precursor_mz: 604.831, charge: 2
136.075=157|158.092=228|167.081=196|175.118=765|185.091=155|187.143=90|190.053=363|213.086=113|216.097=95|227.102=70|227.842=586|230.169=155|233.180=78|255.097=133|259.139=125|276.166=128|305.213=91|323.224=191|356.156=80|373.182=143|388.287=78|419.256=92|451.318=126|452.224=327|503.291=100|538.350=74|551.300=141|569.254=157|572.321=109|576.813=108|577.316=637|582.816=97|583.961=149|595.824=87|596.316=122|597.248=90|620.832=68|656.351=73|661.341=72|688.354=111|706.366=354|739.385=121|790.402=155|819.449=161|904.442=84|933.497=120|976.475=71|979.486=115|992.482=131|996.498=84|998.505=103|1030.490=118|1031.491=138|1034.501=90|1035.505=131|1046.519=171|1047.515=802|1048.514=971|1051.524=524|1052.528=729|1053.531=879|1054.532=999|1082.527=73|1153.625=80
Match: [TMTpro]-NGETINTR
Reliability: confident
Mods: a TMTpro tag on the N-terminus
Elemental formula: C43[13C]7H86N14[15N]2O18
Bond coverage: 5 of 7
Protein match: Cullin-1 (CUL1, Q13616)
Taxon: Homo sapiens
Order not shown by the fragments: G2-T4
Interpreted peaks: 175.118 y_1+ | 276.166 y_2+ | 503.291 y_4+ | 790.402 y_7+ | 419.256 b_1+ | 706.366 b_4+ | 819.449 b_5+ | 933.497 b_6+ | 158.092 y_1-NH3+ | 259.139 y_2-NH3+ | 373.182 y_3-NH3+ | 688.354 b_4-H2O+ | 595.824 prec-H2O++ | 596.316 prec-NH3++ | 305.213 cleaved tag

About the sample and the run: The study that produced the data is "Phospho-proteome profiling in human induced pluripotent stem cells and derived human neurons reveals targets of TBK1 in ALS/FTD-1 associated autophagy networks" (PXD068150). Sample from Homo sapiens. The sample: method: TMTpro 18-plex, Orbitrap HCD MS2. The proteins had been digested by trypsin. MS2 fragmentation method: HCD.